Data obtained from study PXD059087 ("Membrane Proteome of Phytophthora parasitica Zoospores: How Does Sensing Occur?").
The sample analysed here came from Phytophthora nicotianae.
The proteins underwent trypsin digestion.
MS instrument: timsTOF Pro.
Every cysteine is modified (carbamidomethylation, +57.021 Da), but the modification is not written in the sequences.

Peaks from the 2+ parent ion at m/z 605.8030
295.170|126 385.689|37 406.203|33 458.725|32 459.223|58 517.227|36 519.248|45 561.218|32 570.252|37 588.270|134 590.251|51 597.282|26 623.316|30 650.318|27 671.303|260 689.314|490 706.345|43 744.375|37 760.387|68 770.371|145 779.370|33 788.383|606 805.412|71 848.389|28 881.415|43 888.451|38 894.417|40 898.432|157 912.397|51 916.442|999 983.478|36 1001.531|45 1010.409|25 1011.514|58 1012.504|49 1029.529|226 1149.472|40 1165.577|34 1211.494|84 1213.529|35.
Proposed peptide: KADDSATVQLY, 99%
Modifications: none
Theoretical neutral mass: 1209.5877 Da
Intensity explained: 81%
Bond coverage: 6 of 10
Protein: Uncharacterized protein (AM587_10004340, A0A0W8CW84)
Residues: 311-321
Organism: Phytophthora nicotianae
Observed mass: 1209.591 Da
Identified fragments:
295.170,y2
517.227,b5
588.270,b6
689.314,b7
788.383,b8
916.442,b9
458.725,b9++
1029.529,b10
406.203,y3-NH3
570.252,b6-H2O
671.303,b7-H2O
770.371,b8-H2O
385.689,b8-H2O++
898.432,b9-H2O
1011.514,b10-H2O
1012.504,b10-NH3
760.387,a8
888.451,a9
1001.531,a10